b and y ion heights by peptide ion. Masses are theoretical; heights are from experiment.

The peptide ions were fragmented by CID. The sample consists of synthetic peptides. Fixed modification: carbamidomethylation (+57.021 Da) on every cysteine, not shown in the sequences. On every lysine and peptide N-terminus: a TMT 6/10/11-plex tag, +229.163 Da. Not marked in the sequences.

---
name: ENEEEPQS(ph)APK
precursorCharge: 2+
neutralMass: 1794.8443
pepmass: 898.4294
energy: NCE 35
mzs: [359.2128,376.2757,468.7413,473.2557,544.3656,597.7839,602.2983,662.3052,711.3640,731.3409,839.4225,860.3835,936.4753,957.4363,1065.5179,1085.4949,1323.5303,1420.5831,1437.6460]
intensities: [6,21,1,76,44,1,18,1,7,29,23,100,37,3,4,11,2,2,2]
annotation: ["b1+","y1+","y6++","b2+","y3+","y8++","b3+","y9++","y4+","b4+","y5+","b5+","y6+","b6+","y7+","b7+","b9+","b10+","y10+"]

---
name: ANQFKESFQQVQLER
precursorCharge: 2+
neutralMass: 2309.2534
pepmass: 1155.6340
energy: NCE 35
mzs: [415.2502,417.2456,543.3088,545.3042,632.3585,644.3726,690.3773,705.8927,769.9220,772.4312,810.9490,833.9513,883.4855,884.4832,900.4897,947.5148,948.5125,1004.0568,1005.5339,1047.5582,1068.5781,1134.5902,1176.6777,1263.6328,1410.7782,1538.8368,1620.8907,1666.8954,1765.9637,1767.9591,1894.0223,1896.0177]
intensities: [8,7,21,18,1,14,12,3,13,16,9,46,40,28,23,68,19,24,49,68,55,100,68,72,21,33,43,32,41,34,14,9]
annotation: ["b2+","y3+","b3+","y4+","b7++","y5+","b4+","b8++","b9++","y6+","y11++","b10++","b11++","y12++","y7+","b12++","y13++","b13++","y14++","y8+","b14++","y9+","b6+","y10+","b8+","b9+","y11+","b10+","b11+","y12+","b12+","y13+"]

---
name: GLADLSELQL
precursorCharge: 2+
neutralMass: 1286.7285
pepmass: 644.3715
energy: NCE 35
mzs: [260.1605,373.2445,400.2757,471.3128,502.2871,586.3398,589.3192,699.4238,786.4559,817.4302,888.4673,915.4985,1028.5825]
intensities: [17,9,5,6,5,5,8,20,16,2,2,100,53]
annotation: ["y2+","y3+","b2+","b3+","y4+","b4+","y5+","b5+","b6+","y7+","y8+","b7+","b8+"]

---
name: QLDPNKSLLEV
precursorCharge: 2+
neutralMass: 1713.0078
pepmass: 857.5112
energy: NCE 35
mzs: [358.2288,471.3128,577.8503,586.3398,621.3663,677.9084,678.9005,683.3926,734.4504,797.4355,798.9717,917.5869,1128.6826,1243.7096,1356.7936]
intensities: [8,7,7,100,11,26,1,2,29,2,68,2,84,5,4]
annotation: ["b1+","b2+","b6++","b3+","b7++","b8++","y10++","b4+","b9++","b5+","b10++","y6+","y8+","y9+","y10+"]

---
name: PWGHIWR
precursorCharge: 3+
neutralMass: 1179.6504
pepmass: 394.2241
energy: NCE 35
mzs: [175.1190,237.6448,306.1743,327.2230,334.6850,354.1950,361.1983,410.7370,474.2823,503.7767,513.3023,570.3237,611.3412,668.3627,707.3827,820.4667,854.4420]
intensities: [7,3,40,1,9,61,64,9,100,2,16,62,6,5,15,1,1]
annotation: ["y1+","y3++","y4++","b1+","y5++","b4++","y2+","b5++","y3+","b6++","b2+","b3+","y4+","y5+","b4+","b5+","y6+"]

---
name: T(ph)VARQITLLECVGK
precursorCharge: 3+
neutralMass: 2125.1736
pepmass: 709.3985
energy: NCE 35
mzs: [346.7018,369.1991,376.2757,411.1842,433.2972,467.7651,489.7704,510.2526,524.3071,532.3656,540.2943,574.8310,581.2897,596.8362,631.3730,653.3783,692.3962,695.4023,717.8996,737.3909,773.4528,797.9149,808.9714,821.4388,847.4491,858.5056,865.4495,875.9598,934.5229,978.5335,1047.6069,1148.6547,1192.6653,1261.7388,1305.7493,1389.7974]
intensities: [4,5,53,5,71,2,46,3,1,33,6,6,5,19,8,45,44,5,31,6,9,41,9,38,38,27,16,11,100,4,7,7,3,60,2,2]
annotation: ["y4++","b4++","y1+","b1+","y2+","y6++","b6++","b2+","y7++","y3+","b7++","y8++","b3+","b8++","y9++","b9++","y4+","y10++","b10++","b4+","y11++","b11++","y12++","y5+","b12++","y13++","b5+","b13++","y6+","b6+","y7+","y8+","b8+","y9+","b9+","y10+"]

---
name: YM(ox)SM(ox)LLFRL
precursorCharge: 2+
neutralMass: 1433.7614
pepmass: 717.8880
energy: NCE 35
mzs: [288.2030,393.2336,435.2714,540.2689,548.3555,627.3010,652.3406,661.4396,774.3364,808.4750,887.4204,895.5070,1000.5045,1042.5424,1147.5729]
intensities: [4,10,5,6,5,4,52,100,6,3,11,8,18,8,9]
annotation: ["y2+","b1+","y3+","b2+","y4+","b3+","b8++","y5+","b4+","y6+","b5+","y7+","b6+","y8+","b7+"]

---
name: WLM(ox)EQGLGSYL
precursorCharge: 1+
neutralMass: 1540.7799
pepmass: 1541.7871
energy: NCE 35
mzs: [529.3336,609.3243,676.3690,737.3828,805.4116,866.4254,933.4702,990.4916,1013.4608,1103.5757,1126.5449,1160.5972,1247.6292,1410.6925]
intensities: [19,2,13,4,32,2,42,39,5,90,9,46,73,100]
annotation: ["b2+","y6+","b3+","y7+","b4+","y8+","b5+","b6+","y9+","b7+","y10+","b8+","b9+","b10+"]